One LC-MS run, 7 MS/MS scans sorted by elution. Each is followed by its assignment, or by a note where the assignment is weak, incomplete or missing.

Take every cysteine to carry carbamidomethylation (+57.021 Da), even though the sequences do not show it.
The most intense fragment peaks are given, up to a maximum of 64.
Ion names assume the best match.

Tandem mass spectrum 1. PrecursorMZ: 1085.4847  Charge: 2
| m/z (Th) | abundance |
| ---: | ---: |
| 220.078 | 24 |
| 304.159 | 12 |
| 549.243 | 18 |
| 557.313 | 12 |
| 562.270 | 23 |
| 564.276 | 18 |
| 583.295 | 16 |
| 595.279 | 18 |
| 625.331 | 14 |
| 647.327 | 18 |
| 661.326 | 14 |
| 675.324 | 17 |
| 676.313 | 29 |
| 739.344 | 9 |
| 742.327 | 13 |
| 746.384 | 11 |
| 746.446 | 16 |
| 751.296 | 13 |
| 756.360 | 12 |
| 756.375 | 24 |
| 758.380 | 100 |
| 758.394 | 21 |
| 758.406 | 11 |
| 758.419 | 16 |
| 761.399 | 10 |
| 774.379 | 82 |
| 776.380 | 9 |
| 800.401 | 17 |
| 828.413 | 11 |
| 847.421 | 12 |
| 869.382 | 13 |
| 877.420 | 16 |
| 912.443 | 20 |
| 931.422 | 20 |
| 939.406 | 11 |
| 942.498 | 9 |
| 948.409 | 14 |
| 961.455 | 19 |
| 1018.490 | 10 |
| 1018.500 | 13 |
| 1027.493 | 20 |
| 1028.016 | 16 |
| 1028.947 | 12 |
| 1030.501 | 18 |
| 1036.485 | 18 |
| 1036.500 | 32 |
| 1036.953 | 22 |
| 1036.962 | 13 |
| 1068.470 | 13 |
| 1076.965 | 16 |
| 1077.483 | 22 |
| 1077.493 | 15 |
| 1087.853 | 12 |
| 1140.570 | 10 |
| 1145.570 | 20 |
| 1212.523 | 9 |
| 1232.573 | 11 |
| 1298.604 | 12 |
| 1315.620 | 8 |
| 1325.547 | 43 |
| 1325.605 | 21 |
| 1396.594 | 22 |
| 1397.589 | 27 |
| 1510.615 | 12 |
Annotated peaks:
304.159  y(2)
564.276  y(4)
661.326  y(5)
758.380  y(6)
939.406  y(7)
1325.547  y(11)
1396.594  y(12)
1028.947  y(19)^2
675.324  b(7)
774.379  b(8)
1030.501  b(11)
1298.604  y(12)-98
756.375  b(8)-18
746.384  a(8)
1036.500  precursor-98^2
1076.965  precursor-17^2
1397.589  y(12)+i
ID: LSMSQGAVANANST(ph)PPPYER (0.85); LSMSQGAVANANS(ph)TPPPYER (0.15)
Positional isomers that this scan does not fully resolve.
Chemical formula: C88H141N26O34PS; Bonds covered: 10 of 19; Neutral mass: 2168.955 Da; Residues the ladder does not order: S2-A7, N10-A11, N12-S13, P17-Y18, E19-R20

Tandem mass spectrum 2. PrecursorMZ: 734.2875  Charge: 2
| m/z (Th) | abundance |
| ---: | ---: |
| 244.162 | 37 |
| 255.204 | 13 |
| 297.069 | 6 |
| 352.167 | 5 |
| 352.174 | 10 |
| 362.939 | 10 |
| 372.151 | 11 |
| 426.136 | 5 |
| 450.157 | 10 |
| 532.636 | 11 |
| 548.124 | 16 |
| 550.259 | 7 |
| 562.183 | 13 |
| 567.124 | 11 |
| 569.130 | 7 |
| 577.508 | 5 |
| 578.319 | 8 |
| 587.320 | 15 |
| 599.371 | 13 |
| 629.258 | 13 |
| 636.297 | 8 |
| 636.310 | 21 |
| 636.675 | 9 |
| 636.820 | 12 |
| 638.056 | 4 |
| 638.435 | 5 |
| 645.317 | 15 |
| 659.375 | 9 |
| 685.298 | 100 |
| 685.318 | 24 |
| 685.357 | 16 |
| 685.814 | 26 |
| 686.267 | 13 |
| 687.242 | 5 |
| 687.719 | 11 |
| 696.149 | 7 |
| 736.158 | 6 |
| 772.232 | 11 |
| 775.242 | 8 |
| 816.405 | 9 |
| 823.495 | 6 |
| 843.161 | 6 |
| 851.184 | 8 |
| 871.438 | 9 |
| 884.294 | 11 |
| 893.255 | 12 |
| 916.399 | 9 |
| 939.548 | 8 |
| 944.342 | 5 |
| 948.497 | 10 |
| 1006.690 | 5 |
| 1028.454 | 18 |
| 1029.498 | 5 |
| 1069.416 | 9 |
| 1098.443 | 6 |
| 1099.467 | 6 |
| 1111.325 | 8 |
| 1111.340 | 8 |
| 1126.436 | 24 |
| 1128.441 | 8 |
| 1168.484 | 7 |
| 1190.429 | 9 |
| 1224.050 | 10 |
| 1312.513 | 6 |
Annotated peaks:
244.162  y(2)
599.371  y(5)
548.124  b(4)
1111.325  b(9)
1069.416  y(9)-18
450.157  b(4)-98
851.184  b(7)-18
884.294  b(8)-98
1126.436  b(10)-98
685.298  precursor-98^2
ID: RGS(ph)S(ph)PGS(ph)LEIPK (0.70)
Neutral mass: 1466.560 Da

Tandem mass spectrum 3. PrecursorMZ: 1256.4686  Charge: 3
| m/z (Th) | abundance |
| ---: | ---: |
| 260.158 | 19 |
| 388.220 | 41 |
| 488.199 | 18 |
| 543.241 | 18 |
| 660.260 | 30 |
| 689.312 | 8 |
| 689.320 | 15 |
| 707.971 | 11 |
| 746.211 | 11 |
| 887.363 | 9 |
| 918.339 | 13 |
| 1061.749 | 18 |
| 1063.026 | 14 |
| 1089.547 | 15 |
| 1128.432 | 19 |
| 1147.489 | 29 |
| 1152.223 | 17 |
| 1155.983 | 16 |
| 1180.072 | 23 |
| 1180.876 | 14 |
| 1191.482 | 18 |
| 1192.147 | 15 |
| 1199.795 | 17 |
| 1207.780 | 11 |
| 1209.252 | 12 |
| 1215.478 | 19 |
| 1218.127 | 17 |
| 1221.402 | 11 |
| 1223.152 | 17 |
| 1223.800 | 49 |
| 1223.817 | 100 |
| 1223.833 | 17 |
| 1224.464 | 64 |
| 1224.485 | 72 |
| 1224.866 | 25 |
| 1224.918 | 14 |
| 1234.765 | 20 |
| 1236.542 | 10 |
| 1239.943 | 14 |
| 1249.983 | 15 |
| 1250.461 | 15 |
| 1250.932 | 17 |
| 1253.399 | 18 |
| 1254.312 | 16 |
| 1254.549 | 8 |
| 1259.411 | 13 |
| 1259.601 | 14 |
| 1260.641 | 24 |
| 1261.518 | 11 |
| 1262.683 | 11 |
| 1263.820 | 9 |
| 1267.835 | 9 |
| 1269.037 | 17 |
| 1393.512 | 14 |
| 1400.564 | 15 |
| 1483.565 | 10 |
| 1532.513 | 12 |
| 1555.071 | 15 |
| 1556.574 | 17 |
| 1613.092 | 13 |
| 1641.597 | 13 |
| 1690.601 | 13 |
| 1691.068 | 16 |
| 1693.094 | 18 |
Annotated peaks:
260.158  y(2)
388.220  y(4)
689.312  y(7)
1532.513  y(13)
660.260  b(6)
918.339  b(8)
1690.601  b(28)^2
887.363  y(9)-98
1224.918  y(20)-17^2
1641.597  b(28)-98^2
1223.800  precursor-98^3
1250.461  precursor-18^3
ID: TRDDGDEEGLLTHS(ph)EEELEHS(ph)QDT(ph)DADDGALQ (0.20); TRDDGDEEGLLT(ph)HSEEELEHS(ph)QDT(ph)DADDGALQ (0.15); TRDDGDEEGLLT(ph)HS(ph)EEELEHS(ph)QDTDADDGALQ (0.10); TRDDGDEEGLLT(ph)HS(ph)EEELEHSQDT(ph)DADDGALQ (0.05)
Positional isomers that this scan does not fully resolve.
Neutral mass: 3766.384 Da

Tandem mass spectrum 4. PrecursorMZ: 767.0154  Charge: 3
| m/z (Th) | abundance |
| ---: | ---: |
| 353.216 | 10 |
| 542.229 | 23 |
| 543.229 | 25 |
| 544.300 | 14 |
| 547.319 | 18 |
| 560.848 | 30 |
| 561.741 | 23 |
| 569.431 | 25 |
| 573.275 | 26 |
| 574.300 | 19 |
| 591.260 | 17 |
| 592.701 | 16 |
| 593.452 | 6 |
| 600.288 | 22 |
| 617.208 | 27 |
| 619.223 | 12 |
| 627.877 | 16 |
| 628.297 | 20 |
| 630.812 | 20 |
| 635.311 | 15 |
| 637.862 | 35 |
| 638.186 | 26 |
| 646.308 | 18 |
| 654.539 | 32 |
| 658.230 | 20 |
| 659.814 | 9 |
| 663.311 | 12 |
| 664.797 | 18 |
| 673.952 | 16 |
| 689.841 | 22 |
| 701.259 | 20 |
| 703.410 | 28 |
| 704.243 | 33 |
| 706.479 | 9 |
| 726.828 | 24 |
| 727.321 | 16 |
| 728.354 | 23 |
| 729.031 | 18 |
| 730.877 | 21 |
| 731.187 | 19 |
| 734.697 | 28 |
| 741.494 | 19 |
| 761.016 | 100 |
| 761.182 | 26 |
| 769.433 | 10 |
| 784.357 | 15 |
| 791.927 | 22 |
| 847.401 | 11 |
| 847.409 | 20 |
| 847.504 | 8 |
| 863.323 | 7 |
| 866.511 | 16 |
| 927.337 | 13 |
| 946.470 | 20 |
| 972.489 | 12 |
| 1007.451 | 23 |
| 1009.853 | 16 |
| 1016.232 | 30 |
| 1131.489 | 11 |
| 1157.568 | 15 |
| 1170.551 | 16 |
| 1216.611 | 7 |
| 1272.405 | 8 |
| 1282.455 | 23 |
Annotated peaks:
847.409  y(7)
946.470  y(8)
1216.611  y(11)
791.927  y(14)^2
1007.451  y(17)^2
927.337  b(7)
542.229  b(8)^2
726.828  b(12)^2
600.288  y(11)-17^2
619.223  b(5)-98
628.297  b(11)-98^2
761.016  precursor-18^3
ID: ERS(ph)PS(ph)PLRGNVVPSPLPT(ph)R (0.50); ERS(ph)PS(ph)PLRGNVVPS(ph)PLPTR (0.15)
Positional isomers that this scan does not fully resolve.
Neutral mass: 2298.024 Da

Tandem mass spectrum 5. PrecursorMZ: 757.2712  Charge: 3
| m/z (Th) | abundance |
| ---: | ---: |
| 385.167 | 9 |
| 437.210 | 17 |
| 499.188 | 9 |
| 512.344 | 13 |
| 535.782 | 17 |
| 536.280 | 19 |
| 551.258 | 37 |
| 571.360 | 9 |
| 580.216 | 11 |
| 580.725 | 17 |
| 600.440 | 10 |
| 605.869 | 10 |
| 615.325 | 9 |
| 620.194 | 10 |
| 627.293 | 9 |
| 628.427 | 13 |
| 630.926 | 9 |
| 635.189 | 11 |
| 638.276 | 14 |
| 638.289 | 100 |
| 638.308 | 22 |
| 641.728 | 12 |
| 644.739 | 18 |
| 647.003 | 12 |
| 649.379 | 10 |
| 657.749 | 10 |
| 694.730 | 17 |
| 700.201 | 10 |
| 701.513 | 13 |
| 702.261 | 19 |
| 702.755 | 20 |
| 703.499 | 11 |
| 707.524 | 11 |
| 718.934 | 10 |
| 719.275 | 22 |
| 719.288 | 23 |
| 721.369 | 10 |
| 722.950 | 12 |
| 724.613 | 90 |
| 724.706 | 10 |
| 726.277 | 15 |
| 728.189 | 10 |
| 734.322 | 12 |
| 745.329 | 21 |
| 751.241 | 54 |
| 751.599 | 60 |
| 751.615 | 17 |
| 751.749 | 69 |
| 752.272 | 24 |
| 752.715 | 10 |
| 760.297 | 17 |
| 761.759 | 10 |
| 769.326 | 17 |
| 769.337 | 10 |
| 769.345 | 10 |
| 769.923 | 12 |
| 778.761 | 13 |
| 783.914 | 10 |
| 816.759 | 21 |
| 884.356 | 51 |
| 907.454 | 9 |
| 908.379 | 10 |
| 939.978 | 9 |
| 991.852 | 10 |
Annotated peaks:
437.210  y(3)
551.258  y(4)
638.289  y(5)
769.326  y(6)
385.167  y(6)^2
884.356  y(7)
745.329  b(5)
751.241  b(11)^2
816.759  b(12)^2
778.761  y(13)-98^2
580.216  b(9)-98^2
620.194  b(9)-18^2
644.739  b(10)-98^2
702.261  b(11)-98^2
724.613  precursor-98^3
751.599  precursor-17^3
751.749  b(11)^2+i
ID: WKDWEDDS(ph)DEDMSNFDR (0.99)
Chemical formula: C92H125N24O40PS; Bonds covered: 6 of 16; Neutral mass: 2268.792 Da; Residues the ladder does not order: W1-E5, D6-E10, F15-R17

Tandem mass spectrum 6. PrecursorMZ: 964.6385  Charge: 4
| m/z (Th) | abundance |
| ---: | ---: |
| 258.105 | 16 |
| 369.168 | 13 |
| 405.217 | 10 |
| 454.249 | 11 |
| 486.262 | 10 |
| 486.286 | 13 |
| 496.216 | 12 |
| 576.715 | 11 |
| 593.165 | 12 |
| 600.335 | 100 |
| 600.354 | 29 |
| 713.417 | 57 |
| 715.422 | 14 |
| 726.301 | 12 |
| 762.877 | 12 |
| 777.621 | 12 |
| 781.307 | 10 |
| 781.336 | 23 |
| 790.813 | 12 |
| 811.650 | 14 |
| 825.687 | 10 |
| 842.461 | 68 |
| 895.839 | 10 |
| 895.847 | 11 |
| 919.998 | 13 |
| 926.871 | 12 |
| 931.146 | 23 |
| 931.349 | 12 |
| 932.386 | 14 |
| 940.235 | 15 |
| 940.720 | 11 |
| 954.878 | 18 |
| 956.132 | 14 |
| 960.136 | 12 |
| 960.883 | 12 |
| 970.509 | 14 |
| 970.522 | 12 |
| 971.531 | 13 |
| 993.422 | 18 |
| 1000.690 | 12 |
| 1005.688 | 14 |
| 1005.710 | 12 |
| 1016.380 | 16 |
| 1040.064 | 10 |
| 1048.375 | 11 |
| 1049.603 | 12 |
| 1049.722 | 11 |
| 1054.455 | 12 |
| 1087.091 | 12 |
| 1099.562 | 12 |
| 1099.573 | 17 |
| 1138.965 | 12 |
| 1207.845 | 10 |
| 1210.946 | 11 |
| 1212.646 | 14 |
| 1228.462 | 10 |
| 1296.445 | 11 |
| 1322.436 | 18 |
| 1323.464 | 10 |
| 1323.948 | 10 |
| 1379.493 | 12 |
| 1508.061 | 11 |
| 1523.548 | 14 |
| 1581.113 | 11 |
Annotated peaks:
600.335  y(5)
713.417  y(6)
842.461  y(7)
970.522  y(8)
1099.562  y(9)
1212.646  y(10)
1138.965  y(19)^2
576.715  b(10)^2
1322.436  b(23)^2
486.262  y(4)-17
762.877  y(13)-98^2
1054.455  y(18)-98^2
781.307  b(14)-18^2
895.847  b(17)-18^2
960.883  b(18)-17^2
960.136  precursor-18^4
971.531  y(8)+i
ID: N(deam)GFPHPEPDCNPSEAASEES(ph)NS(ph)EIEQEIPVEQK (0.40); NGFPHPEPDCN(deam)PSEAASEES(ph)NS(ph)EIEQEIPVEQK (0.15); NGFPHPEPDCNPSEAAS(ph)EESNS(ph)EIEQEIPVEQK at M+1 (0.15); NGFPHPEPDCNPSEAASEES(ph)NS(ph)EIEQEIPVEQK at M+1 (0.10)
Neutral mass: 3854.525 Da

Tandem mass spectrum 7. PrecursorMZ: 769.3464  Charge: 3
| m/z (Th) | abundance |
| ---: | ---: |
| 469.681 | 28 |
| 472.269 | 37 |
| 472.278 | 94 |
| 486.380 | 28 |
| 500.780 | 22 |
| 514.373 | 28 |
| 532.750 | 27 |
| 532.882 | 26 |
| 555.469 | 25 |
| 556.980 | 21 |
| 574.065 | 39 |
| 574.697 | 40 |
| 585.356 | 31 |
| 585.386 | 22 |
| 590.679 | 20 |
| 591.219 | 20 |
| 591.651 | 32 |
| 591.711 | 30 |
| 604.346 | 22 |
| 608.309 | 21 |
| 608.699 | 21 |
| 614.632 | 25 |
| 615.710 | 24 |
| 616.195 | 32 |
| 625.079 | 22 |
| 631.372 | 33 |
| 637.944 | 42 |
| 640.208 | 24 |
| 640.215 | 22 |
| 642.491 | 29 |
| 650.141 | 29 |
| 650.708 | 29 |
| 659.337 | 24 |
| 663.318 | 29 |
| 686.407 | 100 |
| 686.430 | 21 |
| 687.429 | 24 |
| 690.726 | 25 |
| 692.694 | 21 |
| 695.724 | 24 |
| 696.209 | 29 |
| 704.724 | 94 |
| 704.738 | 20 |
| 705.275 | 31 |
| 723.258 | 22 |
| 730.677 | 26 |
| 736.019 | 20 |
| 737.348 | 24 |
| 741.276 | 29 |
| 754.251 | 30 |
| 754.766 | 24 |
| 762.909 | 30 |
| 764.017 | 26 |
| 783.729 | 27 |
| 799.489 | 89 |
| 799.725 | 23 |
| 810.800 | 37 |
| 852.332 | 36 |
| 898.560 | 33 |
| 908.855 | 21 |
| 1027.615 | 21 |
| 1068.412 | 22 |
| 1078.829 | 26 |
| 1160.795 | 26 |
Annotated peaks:
472.278  y(4)
585.356  y(5)
686.407  y(6)
799.489  y(7)
898.560  y(8)
1027.615  y(9)
640.208  b(11)^2
704.724  b(12)^2
754.251  b(13)^2
810.800  b(14)^2
591.219  b(11)-98^2
695.724  b(12)-18^2
696.209  b(12)-17^2
705.275  b(13)-98^2
852.332  b(15)-18^2
908.855  b(16)-18^2
ID: S(ph)LHGDDQDSEDEVLTIPEVK (0.70); SLHGDDQDS(ph)EDEVLTIPEVK (0.15)
Positional isomers that this scan does not fully resolve.
Neutral mass: 2305.017 Da

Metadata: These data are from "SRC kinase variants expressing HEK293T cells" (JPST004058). The sample was obtained from Homo sapiens. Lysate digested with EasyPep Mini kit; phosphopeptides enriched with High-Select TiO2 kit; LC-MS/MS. Experimental condition: strain: HEK293T; material: cell lysate; extract: TiO2 phosphopeptide enrichment; genotype: GFP only (control). Digest: trypsin.